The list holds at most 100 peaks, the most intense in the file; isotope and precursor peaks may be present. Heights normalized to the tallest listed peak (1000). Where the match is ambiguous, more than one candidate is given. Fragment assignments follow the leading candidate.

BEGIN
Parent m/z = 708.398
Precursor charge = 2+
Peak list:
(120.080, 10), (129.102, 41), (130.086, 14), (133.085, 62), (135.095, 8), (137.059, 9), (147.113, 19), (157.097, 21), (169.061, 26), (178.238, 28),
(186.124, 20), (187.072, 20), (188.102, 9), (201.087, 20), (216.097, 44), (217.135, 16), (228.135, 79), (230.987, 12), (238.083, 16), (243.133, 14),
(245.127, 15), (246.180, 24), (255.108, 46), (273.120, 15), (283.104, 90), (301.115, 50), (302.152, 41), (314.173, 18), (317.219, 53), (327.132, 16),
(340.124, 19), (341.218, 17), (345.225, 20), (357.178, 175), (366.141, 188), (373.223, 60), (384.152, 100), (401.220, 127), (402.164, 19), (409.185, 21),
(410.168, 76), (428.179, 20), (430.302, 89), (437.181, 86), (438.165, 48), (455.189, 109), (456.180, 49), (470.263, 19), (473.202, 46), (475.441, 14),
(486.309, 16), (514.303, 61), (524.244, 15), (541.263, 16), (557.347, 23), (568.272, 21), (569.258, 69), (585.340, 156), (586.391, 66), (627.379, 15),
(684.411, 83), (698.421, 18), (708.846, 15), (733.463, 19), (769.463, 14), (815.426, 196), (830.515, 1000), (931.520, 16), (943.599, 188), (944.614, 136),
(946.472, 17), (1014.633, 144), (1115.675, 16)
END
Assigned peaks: y(1) 147.113, y(2) 246.180, y(3) 317.219, y(4) 430.302, y(6) 586.391, y(7) 733.463, y(8) 830.515, y(9) 943.599, y(10) 1014.633, y(11) 1115.675, b(2) 187.072, b(3) 301.115, b(4) 402.164, b(5) 473.202, y(1)-H2O 129.102, y(1)-NH3 130.086, b(2)-H2O 169.061, b(3)-H2O 283.104, b(4)-H2O 384.152, b(5)-H2O 455.189, b(5)-NH3 456.180, b(6)-H2O 568.272, b(6)-NH3 569.258, a(3) 273.120, int. GV 157.097, int. NT-CO 188.102, int. NT 216.097, int. PF-CO 217.135, int. PF 245.127, int. PFG 302.152, int. GVLA 341.218, int. PFGV 401.220, int. PFGVL 514.303, int. PFGVLA 585.340, immonium F 120.080
Matches:
1. EGNTALPFGVLAVK | 99%
Modified residues: none | Molecular formula: C65H106N16O19 | Intensity explained: 63% | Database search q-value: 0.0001 | Protein: Nodal modulator 3 (LOC113501382, A0A7E5WC73) | Taxon: Trichoplusia ni | Precursor neutral mass: 1414.781 Da | Stretches of unproven order: E1-G2, G9-V10

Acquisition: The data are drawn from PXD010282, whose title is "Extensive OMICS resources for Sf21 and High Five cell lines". The study covers Spodoptera frugiperda and Trichoplusia ni. Experimental condition: strain: High Five; material: cells; extract: tryptic peptides, high pH reversed-phase prefractionated; method: MaxQuant Andromeda peak list, HCD FTMS. The protein sample was treated with trypsin for digestion. Where isotope peaks gave a fragment's charge, it was converted to its singly charged m/z.